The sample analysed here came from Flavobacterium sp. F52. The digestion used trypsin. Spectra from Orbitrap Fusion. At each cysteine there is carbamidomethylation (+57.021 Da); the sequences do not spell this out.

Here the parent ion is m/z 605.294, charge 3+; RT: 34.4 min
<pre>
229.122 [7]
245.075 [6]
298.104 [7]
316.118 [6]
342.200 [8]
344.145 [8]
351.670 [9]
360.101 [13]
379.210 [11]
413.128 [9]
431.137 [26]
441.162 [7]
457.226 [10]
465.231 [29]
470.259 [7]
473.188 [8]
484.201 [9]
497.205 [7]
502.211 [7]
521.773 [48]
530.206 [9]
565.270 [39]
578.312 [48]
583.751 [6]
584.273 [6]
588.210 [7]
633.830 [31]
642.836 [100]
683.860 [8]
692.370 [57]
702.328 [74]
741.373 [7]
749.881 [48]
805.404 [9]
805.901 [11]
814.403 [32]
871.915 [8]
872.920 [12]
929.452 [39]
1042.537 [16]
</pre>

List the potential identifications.
1) ADEDVEILNIHGEGFR (almost certain, 99%)

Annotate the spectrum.
int. DE at 245.075 | b3-18 at 298.104 | int. VEI at 342.200 | int. EDV at 344.145 | y6^2+ at 351.670 | int. DED at 360.101 | y3 at 379.210 | b4-18 at 413.128 | b4 at 431.137 | int. DVEI at 457.226 | y8^2+ at 465.231 | int. EILN at 470.259 | int. EDVE at 473.188 | a5 at 502.211 | y9^2+ at 521.773 | b5 at 530.206 | y5 at 565.270 | y10^2+ at 578.312 | y11-18^2+ at 633.830 | y11^2+ at 642.836 | y12-17^2+ at 683.860 | y12^2+ at 692.370 | y6 at 702.328 | y13-17^2+ at 741.373 | y13^2+ at 749.881 | y14-18^2+ at 805.404 | y14-18^2+ M+1 at 805.901 | y14^2+ at 814.403 | y15^2+ at 871.915 | y8 at 929.452 | y9 at 1042.537

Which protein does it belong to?
DNA-binding response regulator, OmpR family, contains REC and winged-helix (WHTH) domain (ompR, A0AAC9GKC4, Flavobacterium anhuiense), residues 214 to 229 (shared; other genes: 1).

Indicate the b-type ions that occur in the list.
b4 and b5.